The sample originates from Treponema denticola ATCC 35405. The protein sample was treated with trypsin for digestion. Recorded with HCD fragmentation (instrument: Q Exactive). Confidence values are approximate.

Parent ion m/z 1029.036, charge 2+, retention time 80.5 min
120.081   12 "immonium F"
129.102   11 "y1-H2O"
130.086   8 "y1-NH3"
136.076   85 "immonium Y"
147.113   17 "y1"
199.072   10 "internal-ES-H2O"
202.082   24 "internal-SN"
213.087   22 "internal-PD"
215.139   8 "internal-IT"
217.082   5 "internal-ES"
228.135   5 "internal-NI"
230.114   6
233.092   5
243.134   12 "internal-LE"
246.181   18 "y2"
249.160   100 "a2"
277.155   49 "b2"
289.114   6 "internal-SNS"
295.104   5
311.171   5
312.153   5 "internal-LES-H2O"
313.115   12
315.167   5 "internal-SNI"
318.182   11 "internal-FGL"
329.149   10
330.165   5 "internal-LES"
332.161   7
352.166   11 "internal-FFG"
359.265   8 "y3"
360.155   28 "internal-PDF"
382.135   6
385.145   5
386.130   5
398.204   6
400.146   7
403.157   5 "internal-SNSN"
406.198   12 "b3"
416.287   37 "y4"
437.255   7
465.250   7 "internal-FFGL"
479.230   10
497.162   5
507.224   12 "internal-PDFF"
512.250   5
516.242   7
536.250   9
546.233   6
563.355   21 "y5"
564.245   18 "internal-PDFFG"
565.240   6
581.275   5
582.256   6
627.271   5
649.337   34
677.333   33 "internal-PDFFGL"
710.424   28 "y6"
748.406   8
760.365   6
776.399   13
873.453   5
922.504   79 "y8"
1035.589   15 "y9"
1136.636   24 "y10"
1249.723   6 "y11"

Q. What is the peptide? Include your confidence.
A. YLESNSNITLPDFFGLVK
Confidence: 0.99